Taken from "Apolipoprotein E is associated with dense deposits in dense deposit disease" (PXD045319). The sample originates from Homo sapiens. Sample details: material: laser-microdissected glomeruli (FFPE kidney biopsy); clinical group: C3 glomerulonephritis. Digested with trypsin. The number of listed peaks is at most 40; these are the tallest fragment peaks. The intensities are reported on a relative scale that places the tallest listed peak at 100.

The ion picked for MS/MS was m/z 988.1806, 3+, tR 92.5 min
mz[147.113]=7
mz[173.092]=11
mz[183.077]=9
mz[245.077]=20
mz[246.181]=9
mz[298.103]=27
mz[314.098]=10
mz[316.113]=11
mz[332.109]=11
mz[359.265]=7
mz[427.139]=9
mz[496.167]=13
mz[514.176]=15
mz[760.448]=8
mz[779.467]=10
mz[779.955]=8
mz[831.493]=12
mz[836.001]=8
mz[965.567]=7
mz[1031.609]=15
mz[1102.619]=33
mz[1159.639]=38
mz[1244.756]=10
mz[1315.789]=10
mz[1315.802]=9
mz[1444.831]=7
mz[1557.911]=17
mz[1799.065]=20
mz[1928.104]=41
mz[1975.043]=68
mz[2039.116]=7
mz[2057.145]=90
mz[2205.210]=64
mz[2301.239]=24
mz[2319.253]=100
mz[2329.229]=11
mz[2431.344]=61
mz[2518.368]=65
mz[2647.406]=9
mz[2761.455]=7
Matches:
  QADETLDFEEQILEAAKSIAAATSALVK | 60%
Precursor neutral mass: 2961.520 Da
Peaks accounted for: 147.113: y1; 183.077: b2-NH3; 246.181: y2; 298.103: b3-NH3; 359.265: y3; 831.493: y9; 1031.609: y11